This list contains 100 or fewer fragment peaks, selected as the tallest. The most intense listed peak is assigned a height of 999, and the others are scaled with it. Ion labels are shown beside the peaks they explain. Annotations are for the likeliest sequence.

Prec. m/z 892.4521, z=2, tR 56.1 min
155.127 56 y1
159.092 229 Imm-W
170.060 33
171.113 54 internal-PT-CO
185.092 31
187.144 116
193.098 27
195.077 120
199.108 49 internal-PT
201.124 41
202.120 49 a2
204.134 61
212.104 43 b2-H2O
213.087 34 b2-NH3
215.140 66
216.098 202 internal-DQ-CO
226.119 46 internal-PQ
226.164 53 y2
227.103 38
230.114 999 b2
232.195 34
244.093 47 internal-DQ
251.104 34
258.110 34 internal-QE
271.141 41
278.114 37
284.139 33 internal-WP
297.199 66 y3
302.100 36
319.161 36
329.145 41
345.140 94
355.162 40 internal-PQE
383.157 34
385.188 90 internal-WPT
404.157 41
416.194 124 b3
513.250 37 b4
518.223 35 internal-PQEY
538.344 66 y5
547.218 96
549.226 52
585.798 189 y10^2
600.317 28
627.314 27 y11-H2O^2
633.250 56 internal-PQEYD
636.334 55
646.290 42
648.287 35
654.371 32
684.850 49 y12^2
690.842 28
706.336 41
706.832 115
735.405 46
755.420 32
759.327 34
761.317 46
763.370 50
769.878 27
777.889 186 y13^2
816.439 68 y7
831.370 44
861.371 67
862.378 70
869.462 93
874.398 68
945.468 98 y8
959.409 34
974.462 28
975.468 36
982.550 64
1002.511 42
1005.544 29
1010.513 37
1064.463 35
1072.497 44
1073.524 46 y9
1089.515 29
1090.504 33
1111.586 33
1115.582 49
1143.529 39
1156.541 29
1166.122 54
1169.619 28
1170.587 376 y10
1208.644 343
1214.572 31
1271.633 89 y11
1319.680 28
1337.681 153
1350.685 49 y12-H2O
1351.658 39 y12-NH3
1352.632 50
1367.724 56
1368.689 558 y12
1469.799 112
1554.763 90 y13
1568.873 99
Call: TQWPTPQEYDQLAAK[Label:13C(6)15N(2)]
Reliability: 0.90
Modified residues: a heavy SILAC label on K15; Formula: C74[13C]6H118N18[15N]2O26; Calculated mass: 1782.8668 Da; Backbone bonds with an ion: 11 of 14; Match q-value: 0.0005; Protein: Zinc fingers and homeoboxes protein 2 (ZHX2, Q9Y6X8); Protein positions: 650-664; Taxon: Homo sapiens; Residues whose order the peaks leave open: T1-Q2, Y9-D10, Q11-L12

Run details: Sample origin: Homo sapiens. SILAC HAP1 lysates (RIPA, 500 mM NaCl, sonication) pooled 1:1:1, acetone precipitated, trypsin digested; diGly antibody or TiO2 enrichment, SCX fractionation, StageTips; nanoLC C18 55 cm, DDA top15 HCD on Orbitrap. The sample: strain: HAP1; material: cells; dose: 5 µM; time: 4 hours; extract: diGly (ubiquitin remnant) peptide enrichment. Digestion was done with trypsin. Fragmentation was carried out by HCD, with Q Exactive Plus as the instrument.